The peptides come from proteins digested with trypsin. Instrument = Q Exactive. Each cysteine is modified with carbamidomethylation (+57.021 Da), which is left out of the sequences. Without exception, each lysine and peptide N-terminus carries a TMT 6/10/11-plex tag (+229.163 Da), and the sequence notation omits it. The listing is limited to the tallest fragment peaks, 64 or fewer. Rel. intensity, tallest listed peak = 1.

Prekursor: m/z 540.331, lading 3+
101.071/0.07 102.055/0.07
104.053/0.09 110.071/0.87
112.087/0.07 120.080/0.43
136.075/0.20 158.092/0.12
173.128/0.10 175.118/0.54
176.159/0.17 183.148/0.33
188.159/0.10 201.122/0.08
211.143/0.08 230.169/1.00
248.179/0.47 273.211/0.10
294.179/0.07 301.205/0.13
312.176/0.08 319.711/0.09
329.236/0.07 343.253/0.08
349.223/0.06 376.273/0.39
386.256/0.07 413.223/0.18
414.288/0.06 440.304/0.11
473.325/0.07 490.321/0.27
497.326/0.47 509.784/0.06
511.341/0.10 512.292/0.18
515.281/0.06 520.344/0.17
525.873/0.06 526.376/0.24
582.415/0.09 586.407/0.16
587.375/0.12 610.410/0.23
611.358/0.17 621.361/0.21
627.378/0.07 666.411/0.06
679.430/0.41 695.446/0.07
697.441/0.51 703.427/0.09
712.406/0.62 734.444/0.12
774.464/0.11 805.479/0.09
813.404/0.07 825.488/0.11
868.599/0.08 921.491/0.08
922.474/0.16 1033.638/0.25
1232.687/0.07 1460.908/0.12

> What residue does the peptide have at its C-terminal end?
R, arginine.

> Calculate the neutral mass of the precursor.
Evaluating 3 × (m/z − 1.00728) gives 1617.971 Da.

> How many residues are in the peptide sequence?
Residue count: 13.

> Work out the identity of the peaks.
| m/z | ion |
|---|---|
| 110.071 | immonium H |
| 112.087 | immonium R-NH3 |
| 158.092 | y1-NH3 |
| 175.118 | y1 |
| 230.169 | tag ion |
| 312.176 | y2 |
| 413.223 | y3 |
| 440.304 | b2 |
| 497.326 | b3 |
| 512.292 | y4 |
| 582.415 | a4 |
| 610.410 | b4 |
| 611.358 | y5 |
| 679.430 | b5-H2O |
| 697.441 | b5 |
| 712.406 | y6 |
| 825.488 | y7 |

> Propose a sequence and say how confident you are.
PIGISPITVVTHR
Confidence: 99%

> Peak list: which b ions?
b2, b3, b4 and b5.

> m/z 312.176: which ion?
The ion observed at m/z 312.176 is y2. It represents the last 2 residues (HR), charge 1+.

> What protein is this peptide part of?
G domain-containing protein (NEMVEDRAFT_v1g218210, A7SVQ4), residues 276 to 288.

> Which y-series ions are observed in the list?
y1, y2, y3, y4, y5, y6 and y7.